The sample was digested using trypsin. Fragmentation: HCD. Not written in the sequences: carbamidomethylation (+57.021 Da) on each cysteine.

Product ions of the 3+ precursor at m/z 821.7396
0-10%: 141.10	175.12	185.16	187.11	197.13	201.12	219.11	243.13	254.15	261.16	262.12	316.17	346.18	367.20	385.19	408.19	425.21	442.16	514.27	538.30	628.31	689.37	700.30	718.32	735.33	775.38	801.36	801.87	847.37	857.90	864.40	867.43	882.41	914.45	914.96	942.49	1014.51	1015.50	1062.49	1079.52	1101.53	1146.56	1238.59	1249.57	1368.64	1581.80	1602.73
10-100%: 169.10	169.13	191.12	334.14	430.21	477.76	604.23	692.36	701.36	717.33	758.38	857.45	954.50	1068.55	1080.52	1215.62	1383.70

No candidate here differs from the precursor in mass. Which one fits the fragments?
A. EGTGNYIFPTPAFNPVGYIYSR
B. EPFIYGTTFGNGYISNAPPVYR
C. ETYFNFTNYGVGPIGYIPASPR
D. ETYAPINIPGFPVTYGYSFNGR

A, peptide EGTGNYIFPTPAFNPVGYIYSR.

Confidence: confident
Fragment matches: y1 = 175.12 | y3 = 425.21 | y4 = 538.30 | y5 = 701.36 | y6 = 758.38 | y7 = 857.45 | y8 = 954.50 | y8++ = 477.76 | y9 = 1068.55 | y10 = 1215.62 | y12 = 1383.70 | y12++ = 692.36 | y14 = 1581.80 | b7 = 735.33 | b8 = 882.41 | b10 = 1080.52 | y3-NH3 = 408.19 | b5-NH3 = 442.16 | b6-H2O = 604.23 | b7-H2O = 717.33 | b7-NH3 = 718.32 | b8-H2O = 864.40 | b10-H2O = 1062.49 | PA-CO internal = 141.10 | PA internal = 169.10 | PV-CO internal = 169.13 | AF-CO internal = 191.12 | PV internal = 197.13 | AF internal = 219.11 | PVG internal = 254.15 | IF internal = 261.16 | FN internal = 262.12 | PAF internal = 316.17 | FPT internal = 346.18 | PTPA internal = 367.20 | PAFN internal = 430.21 | PTPAF internal = 514.27 | PTPAFN internal = 628.31